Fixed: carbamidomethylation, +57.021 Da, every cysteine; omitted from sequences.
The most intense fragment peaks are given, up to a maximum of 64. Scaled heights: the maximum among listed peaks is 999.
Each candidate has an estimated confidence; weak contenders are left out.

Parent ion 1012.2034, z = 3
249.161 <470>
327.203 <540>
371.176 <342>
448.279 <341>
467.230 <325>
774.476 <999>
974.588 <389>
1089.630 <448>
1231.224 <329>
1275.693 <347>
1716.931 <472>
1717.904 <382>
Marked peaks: {"y4": 448.279, "y7": 774.476, "y9": 974.588, "y10": 1089.630, "y11": 1275.693, "y15": 1716.931, "a2": 249.161, "int PTK": 327.203, "int PCL": 371.176}
Candidate: LYQGNLAVTTLGSPCLAWDSLPTKTLSK, 0.60

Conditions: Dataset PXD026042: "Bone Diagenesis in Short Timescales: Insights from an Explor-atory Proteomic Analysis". The sample was taken from Rattus rattus. Conditions of this sample: material: limb bone; extract: acid-insoluble guanidine hydrochloride extract. The digestion used trypsin. Mass spectrometer: Q Exactive HF.